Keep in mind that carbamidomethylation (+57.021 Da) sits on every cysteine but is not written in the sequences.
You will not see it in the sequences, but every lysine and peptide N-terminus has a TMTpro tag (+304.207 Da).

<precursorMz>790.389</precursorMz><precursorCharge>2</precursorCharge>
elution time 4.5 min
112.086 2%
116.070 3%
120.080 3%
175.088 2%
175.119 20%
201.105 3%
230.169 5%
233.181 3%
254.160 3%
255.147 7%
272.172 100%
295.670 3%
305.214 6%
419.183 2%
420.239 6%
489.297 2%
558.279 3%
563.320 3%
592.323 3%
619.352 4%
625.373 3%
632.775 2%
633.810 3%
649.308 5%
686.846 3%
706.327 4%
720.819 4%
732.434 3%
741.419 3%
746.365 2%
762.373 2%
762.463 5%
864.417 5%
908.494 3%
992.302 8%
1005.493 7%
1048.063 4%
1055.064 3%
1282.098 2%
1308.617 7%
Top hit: DNDGWLTSDPR (confidence 0.99)
PTMs: only the fixed ones | Calculated monoisotopic mass: 1578.7599 Da | Matched intensity: 61% | Bond coverage: 6 of 10 | Protein: Fibrinogen beta chain (FGB, P02675) | Organism: Homo sapiens | Neutral mass: 1578.763 Da
Fragment annotation:
112.086 2% "imm R-NH3"
116.070 3% "unknown"
120.080 3% "unknown"
175.088 2% "unknown"
175.119 20% "y1"
201.105 3% "unknown"
230.169 5% "unknown"
233.181 3% "unknown"
254.160 3% "y2-H2O"
255.147 7% "y2-NH3"
272.172 100% "y2"
295.670 3% "unknown"
305.214 6% "tag ion"
419.183 2% "unknown"
420.239 6% "b1"
489.297 2% "unknown"
558.279 3% "unknown"
563.320 3% "unknown"
592.323 3% "unknown"
619.352 4% "unknown"
625.373 3% "unknown"
632.775 2% "unknown"
633.810 3% "unknown"
649.308 5% "b3"
686.846 3% "unknown"
706.327 4% "b4"
720.819 4% "unknown"
732.434 3% "unknown"
741.419 3% "unknown"
746.365 2% "unknown"
762.373 2% "unknown"
762.463 5% "unknown"
864.417 5% "unknown"
908.494 3% "unknown"
992.302 8% "unknown"
1005.493 7% "b6"
1048.063 4% "unknown"
1055.064 3% "unknown"
1282.098 2% "unknown"
1308.617 7% "unknown"

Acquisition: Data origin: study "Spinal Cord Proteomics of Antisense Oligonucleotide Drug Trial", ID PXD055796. Source species: Homo sapiens. Experimental condition: run type: fraction series; material: spinal cord tissue; extract: high-pH reversed-phase peptide fraction; fraction: 55. The proteins underwent trypsin digestion. Fragment spectra were generated by HCD and measured on Orbitrap Astral.